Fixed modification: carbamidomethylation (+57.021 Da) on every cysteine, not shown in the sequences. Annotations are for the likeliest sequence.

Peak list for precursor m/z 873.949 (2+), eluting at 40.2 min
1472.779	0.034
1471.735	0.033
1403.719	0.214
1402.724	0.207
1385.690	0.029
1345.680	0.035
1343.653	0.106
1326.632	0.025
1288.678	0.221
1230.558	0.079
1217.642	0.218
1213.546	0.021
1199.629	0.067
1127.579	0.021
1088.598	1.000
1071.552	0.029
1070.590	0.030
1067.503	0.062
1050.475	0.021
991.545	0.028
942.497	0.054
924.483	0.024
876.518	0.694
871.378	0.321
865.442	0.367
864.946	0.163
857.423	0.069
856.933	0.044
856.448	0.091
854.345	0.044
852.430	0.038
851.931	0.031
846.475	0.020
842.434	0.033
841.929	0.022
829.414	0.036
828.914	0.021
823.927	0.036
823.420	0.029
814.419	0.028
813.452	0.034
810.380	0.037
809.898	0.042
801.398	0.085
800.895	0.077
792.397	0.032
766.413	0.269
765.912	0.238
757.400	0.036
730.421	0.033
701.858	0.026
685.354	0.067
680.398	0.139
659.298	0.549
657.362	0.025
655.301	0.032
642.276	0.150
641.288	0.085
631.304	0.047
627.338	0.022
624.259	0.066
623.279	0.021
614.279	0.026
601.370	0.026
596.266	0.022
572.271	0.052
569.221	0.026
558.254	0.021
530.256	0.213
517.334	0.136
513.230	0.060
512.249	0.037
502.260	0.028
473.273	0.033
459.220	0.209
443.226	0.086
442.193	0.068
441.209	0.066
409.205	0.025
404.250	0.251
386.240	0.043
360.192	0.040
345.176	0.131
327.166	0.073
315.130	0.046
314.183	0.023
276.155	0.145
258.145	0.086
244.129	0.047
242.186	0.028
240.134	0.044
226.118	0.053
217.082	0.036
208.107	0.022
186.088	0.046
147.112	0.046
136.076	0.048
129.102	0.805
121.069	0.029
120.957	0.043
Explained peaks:
mz,ion
147.11,y1
276.16,y2
404.25,y3
517.33,y4
680.40,y5
876.52,y7
991.55,y8
1088.60,y9
1217.64,y10
1288.68,y11
1402.72,y12
701.86,y12++
765.91,y13++
823.42,y14++
217.08,b2
345.18,b3
459.22,b4
530.26,b5
659.30,b6
871.38,b8
1067.50,b10
1230.56,b11
1343.65,b12
1471.74,b13
800.90,b14++
129.10,y1-H2O
258.15,y2-H2O
386.24,y3-H2O
1070.59,y9-H2O
1199.63,y10-H2O
1385.69,y12-NH3
757.40,y13-NH3++
814.42,y14-H2O++
327.17,b3-H2O
441.21,b4-H2O
442.19,b4-NH3
512.25,b5-H2O
513.23,b5-NH3
641.29,b6-H2O
642.28,b6-NH3
854.35,b8-NH3
1050.48,b10-NH3
1213.55,b11-NH3
502.26,a5
631.30,a6
864.95,parent-H2O++
865.44,parent-NH3++
186.09,int. NA
242.19,int. IK
244.13,int. DK
314.18,int. KNA
315.13,int. NAE
360.19,int. PVY
409.21,int. PDPV
443.23,int. KNAE
473.27,int. PVYI
572.27,int. PDPVY
601.37,int. PVYIK
685.35,int. PDPVYI
136.08,immonium Y
766.41,y13++ iso1
801.40,b14++ iso1
823.93,y14++ iso1
1403.72,y12 iso1
Leading candidate: TDKNAEPDPVYIKEK, near certain, 99%
Formula: C77H123N19O27; Intensity explained: 87%; Bond coverage: 13 of 14; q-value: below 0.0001; Observed mass: 1745.883 Da; Stretches of unproven order: P9-V10

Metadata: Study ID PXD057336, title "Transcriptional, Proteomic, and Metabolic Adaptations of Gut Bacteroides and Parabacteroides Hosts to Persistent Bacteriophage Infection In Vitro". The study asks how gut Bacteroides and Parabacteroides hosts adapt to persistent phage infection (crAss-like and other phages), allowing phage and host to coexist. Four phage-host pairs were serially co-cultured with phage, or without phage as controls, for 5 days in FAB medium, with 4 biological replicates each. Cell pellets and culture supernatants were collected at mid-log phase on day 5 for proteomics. Protein digestion was performed with trypsin. The instrument in this experiment was Orbitrap Exploris 480; ions were fragmented by HCD.